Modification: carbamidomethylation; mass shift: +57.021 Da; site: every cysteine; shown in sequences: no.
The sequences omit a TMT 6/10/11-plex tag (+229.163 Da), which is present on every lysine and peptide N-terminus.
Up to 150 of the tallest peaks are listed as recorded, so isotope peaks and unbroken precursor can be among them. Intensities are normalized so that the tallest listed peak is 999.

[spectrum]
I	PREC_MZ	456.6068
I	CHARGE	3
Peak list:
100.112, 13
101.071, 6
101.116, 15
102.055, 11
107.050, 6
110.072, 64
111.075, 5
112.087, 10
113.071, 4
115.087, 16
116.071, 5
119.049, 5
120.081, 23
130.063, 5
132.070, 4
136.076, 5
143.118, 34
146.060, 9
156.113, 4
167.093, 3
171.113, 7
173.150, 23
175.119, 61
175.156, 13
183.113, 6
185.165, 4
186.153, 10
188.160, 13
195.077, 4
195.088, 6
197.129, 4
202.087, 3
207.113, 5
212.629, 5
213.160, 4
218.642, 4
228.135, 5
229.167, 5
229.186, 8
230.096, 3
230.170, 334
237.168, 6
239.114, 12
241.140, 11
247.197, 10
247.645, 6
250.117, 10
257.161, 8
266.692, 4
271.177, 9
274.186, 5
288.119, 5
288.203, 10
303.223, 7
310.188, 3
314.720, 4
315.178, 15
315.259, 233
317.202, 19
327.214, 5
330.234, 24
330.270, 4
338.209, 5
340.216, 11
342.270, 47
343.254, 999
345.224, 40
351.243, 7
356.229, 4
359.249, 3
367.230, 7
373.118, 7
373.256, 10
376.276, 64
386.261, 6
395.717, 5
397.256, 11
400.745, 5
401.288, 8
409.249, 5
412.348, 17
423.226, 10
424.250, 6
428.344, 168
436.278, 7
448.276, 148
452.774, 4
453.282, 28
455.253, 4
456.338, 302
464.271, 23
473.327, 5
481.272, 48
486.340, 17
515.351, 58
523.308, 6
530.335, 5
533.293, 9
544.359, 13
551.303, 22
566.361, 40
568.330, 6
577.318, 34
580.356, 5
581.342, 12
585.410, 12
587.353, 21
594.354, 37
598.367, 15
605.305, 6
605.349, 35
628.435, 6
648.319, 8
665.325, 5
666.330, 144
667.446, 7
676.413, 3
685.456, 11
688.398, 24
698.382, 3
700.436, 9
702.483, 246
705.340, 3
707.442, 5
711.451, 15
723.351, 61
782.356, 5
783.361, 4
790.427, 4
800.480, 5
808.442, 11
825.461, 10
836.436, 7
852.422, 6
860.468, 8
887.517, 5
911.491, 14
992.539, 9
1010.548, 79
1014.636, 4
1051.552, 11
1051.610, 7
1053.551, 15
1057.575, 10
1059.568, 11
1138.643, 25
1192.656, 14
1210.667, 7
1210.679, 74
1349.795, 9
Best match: SFSDGIRK 0.99
Modifications: only the fixed ones
Mass error: +0.8 ppm
Backbone bonds with an ion: 7 of 7
Residues whose order the peaks leave open: none
Peak annotations:
R-NH3 immonium 112.09
F immonium 120.08
cleaved tag 230.17
y2 2+ 266.69
y3-NH3 2+ 314.72
b1 317.20
y1-NH3 359.25
y1 376.28
y5-NH3 2+ 400.75
a2 436.28
y6 2+ 452.77
b2 464.27
y2-NH3 515.35
a3 523.31
b3-H2O 533.29
b3 551.30
y3-NH3 628.44
b4-H2O 648.32
b4 666.33
y4-NH3 685.46
y4 702.48
b5-H2O 705.34
b5 723.35
y5-NH3 800.48
a6 808.44
b6 836.44
y6-NH3 887.52
b7 992.54
y7 1051.61

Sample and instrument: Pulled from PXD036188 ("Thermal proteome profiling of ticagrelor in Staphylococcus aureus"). The specimen is from Staphylococcus aureus. Sample details: tmt mix: ticagrelor doses and temperatures (2D thermal proteome profiling). Cleaved with trypsin. Tandem mass spectra were obtained on Q Exactive.